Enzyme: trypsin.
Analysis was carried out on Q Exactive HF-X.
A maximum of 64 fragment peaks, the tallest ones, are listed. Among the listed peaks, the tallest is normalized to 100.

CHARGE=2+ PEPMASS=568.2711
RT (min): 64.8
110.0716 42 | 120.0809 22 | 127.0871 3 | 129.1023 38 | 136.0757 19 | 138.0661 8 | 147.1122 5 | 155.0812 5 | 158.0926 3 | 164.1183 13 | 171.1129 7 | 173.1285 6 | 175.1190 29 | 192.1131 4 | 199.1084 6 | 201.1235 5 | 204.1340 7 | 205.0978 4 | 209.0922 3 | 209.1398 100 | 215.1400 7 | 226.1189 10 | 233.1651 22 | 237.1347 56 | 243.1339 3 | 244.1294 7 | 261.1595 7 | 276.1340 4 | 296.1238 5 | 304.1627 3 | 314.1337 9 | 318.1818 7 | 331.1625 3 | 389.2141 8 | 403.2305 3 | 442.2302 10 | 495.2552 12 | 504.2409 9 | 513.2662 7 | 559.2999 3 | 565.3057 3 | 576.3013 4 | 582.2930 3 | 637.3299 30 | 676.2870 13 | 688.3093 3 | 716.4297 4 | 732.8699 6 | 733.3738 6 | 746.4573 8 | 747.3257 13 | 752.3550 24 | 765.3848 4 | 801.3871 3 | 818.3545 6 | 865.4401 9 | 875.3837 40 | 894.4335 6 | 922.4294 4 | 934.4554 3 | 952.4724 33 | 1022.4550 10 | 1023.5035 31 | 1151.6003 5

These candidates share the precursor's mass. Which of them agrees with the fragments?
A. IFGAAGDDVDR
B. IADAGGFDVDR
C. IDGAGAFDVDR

Option A. Matched b and y ions by option: 10 for A, 5 for B and 5 for C.

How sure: 99%
Identified fragments: 175.1190 [y1 +R] | 504.2409 [y4 +DVD] | 676.2870 [y6 +GD] | 818.3545 [y8 +AA] | 875.3837 [y9 +G] | 1022.4550 [y10 +F] | 261.1595 [b2 +IF] | 318.1818 [b3 +G] | 389.2141 [b4 +A] | 747.3257 [b8] | 158.0926 [y1-17] | 233.1651 [a2] | 276.1340 [internal-FGA] | 120.0809 [immonium F]